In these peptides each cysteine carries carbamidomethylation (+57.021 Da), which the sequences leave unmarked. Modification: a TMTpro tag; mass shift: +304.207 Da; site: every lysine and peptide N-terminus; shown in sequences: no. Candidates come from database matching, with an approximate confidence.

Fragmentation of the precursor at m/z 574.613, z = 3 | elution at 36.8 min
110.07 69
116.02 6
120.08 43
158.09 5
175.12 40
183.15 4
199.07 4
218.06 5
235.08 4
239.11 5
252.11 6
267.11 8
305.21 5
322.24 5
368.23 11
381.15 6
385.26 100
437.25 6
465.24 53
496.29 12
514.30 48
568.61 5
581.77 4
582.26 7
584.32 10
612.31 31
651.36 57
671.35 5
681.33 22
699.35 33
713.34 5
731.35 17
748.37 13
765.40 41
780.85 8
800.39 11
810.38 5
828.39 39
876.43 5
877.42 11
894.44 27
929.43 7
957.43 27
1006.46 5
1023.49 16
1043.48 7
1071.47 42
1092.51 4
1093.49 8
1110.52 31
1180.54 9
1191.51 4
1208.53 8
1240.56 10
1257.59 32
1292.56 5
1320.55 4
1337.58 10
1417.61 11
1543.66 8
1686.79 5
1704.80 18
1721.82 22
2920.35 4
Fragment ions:
  175.12 y1
  385.26 y3
  514.30 y4
  651.36 y5
  765.40 y6
  894.44 y7
  1023.49 y8
  1110.52 y9
  1257.59 y10
  465.24 b1
  612.31 b2
  699.35 b3
  828.39 b4
  957.43 b5
  1071.47 b6
  1208.53 b7
  1337.58 b8
  158.09 y1-NH3
  368.23 y3-NH3
  496.29 y4-H2O
  748.37 y6-NH3
  876.43 y7-H2O
  877.42 y7-NH3
  1006.46 y8-NH3
  1092.51 y9-H2O
  1093.49 y9-NH3
  1240.56 y10-NH3
  681.33 b3-H2O
  810.38 b4-H2O
  1191.51 b7-NH3
  1320.55 b8-NH3
  1417.61 b9-NH3
  437.25 a1
  584.32 a2
  671.35 a3
  800.39 a4
  929.43 a5
  1043.48 a6
  1180.54 a7
  568.61 precursor-H2O+++
  1721.82 precursor
  239.11 int HE-CO
  252.11 int NH
  267.11 int HE
  381.15 int ENH
  110.07 imm(H)
  120.08 imm(F)
  305.21 intact tag
Likeliest peptide: CFSEENHEPLR (prob. 0.99)
PTMs: only the fixed ones | Calculated monoisotopic mass: 1720.8164 Da | Intensity explained: 90% | Source protein: Vacuolar protein sorting-associated protein 35 (Vps35, A0A8I6AI89) | Protein's organism: Rattus norvegicus | Order not shown by the fragments: P9-L10

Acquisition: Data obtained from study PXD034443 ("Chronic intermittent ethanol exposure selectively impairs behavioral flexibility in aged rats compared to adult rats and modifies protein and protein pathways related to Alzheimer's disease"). Biological source: Rattus norvegicus. Experimental condition: material: hippocampus; time: young adult (8 weeks old at start); tmt mix: ethanol gavage and water gavage rats; fraction: 12. The enzyme used for digestion was trypsin. Which instrument? Q Exactive HF.